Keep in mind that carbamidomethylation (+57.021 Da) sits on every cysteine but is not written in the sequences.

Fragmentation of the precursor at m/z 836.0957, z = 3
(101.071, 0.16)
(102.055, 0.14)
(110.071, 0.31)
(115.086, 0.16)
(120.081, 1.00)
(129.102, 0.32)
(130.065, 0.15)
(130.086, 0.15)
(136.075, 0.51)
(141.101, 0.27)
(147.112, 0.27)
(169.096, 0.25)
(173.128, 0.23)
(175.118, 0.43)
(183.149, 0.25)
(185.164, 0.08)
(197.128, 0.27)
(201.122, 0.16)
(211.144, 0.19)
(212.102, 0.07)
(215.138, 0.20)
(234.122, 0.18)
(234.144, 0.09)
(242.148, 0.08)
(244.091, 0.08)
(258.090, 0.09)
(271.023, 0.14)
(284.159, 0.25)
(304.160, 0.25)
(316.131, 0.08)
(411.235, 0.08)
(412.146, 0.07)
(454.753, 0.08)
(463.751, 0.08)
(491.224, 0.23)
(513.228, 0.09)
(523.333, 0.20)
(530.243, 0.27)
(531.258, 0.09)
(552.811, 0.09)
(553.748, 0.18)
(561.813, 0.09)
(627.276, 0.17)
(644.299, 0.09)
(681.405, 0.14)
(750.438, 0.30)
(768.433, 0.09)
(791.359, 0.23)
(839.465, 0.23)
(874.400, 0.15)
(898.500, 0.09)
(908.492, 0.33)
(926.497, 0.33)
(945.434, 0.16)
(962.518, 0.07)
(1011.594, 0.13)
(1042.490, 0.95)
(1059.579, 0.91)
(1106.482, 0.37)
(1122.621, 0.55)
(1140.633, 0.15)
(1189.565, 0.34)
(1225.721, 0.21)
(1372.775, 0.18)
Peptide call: GRPIVSASASLTIFPAM(+15.99)FNPEER - 0.99
Modified residues: oxidation on M17 | Chemical formula: C111H176N30O34S | Calculated monoisotopic mass: 2505.2686 Da | Matched intensity: 51% | Bond coverage: 12 of 22 | Taxon: Homo sapiens | Observed mass: 2505.265 Da | Order not shown by the fragments: G1-V5, S6-A7, L11-T12, P15-M17, N19-E21
Assigned peaks:
175.118  y1
304.160  y2
644.299  y5
791.359  y6
1106.482  y9
553.748  y9^2
627.276  y10^2
523.333  b5
681.405  b7
768.433  b8
839.465  b9
926.497  b10
463.751  b10^2
1140.633  b12
513.228  y4-NH3
874.400  y7-CH4SO
945.434  y8-CH4SO
1042.490  y9-CH4SO
1189.565  y10-CH4SO
750.438  b8-H2O
411.235  b9-H2O^2
908.492  b10-H2O
454.753  b10-H2O^2
1122.621  b12-H2O
561.813  b12-H2O^2
898.500  a10
316.131  internal PAM(+15.99)
102.055  imm. E
120.081  imm. F

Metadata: The sample comes from Homo sapiens. Sample details: strain: HUVEC (primary human umbilical vein endothelial cells); material: endothelial cells; treatment: interleukin 1-beta; extract: cytoplasmic fraction; method: Q Exactive, data-dependent acquisition, label-free. The peptides result from digestion with trypsin. Spectra were acquired by HCD fragmentation.